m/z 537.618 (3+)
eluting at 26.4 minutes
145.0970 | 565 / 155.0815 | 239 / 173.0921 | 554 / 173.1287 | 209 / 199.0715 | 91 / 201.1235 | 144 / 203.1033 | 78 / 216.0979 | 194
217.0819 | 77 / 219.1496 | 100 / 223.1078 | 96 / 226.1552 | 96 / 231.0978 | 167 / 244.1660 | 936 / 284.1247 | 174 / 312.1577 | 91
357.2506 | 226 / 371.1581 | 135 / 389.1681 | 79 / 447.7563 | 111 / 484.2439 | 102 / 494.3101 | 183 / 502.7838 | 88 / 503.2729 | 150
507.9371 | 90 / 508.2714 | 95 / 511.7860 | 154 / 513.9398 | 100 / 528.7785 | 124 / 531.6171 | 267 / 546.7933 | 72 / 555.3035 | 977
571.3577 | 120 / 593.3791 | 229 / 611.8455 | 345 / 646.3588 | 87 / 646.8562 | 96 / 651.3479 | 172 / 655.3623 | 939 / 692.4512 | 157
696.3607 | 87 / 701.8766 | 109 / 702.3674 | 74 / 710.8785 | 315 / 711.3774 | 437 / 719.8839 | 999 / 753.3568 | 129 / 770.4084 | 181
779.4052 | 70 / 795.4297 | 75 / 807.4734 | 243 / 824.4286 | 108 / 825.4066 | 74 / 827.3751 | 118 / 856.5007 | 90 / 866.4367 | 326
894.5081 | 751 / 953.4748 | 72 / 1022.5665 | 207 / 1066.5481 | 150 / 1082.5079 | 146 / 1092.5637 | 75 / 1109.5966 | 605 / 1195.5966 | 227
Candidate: ATESISQSDVVHIPK
Certainty: high, 99%
Elemental formula: C69H115N19O25; Calculated mass: 1609.8312 Da; Matched intensity: 81%; Backbone bonds with an ion: 13 of 14; Source protein: Hyaluronan synthase (hyaD1, A0A0D8FVD0); Position in protein: 306-320; Taxon: Ferrimicrobium acidiphilum; Observed mass: 1609.832 Da; Order not shown by the fragments: P14-K15
Assigned peaks:
y2 +PK	244.17
y3 +I	357.25
y4 +H	494.31
y5 +V	593.38
y6 +V	692.45
y7 +D	807.47
y8 +S	894.51
y8 2+	447.76
y9 +Q	1022.57
y9 2+	511.79
y10 +S	1109.60
y10 2+	555.30
y11 2+ +I	611.85
y12 2+ +S	655.36
y13 2+ +E	719.88
y14 2+ +T	770.41
y14 3+	513.94
b2 +AT	173.09
b4 +ES	389.17
y2-H2O	226.16
y9-H2O 2+	502.78
y9-NH3 2+	503.27
y10-NH3	1092.56
y10-NH3 2+	546.79
y12-H2O 2+	646.36
y13-H2O 2+	710.88
b2-H2O	155.08
b3-H2O	284.12
b4-H2O	371.16
b5-H2O	484.24
a2	145.10
precursor-H2O 3+	531.62
int(SI-CO)	173.13
int(ES-H2O)	199.07
int(SI)	201.12
int(TE-CO)	203.10
int(SQ)	216.10
int(ES)	217.08
int(TE)	231.10
y12-H2O 2+ isotope	646.86
y13-H2O 2+ isotope	711.38

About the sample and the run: The sample was sourced from Ferrimicrobium acidiphilum DSM 19497. Experimental condition: strain: DSM 19497; material: cells. The protease used was trypsin. Fragment spectra were generated by HCD and measured on Orbitrap Fusion.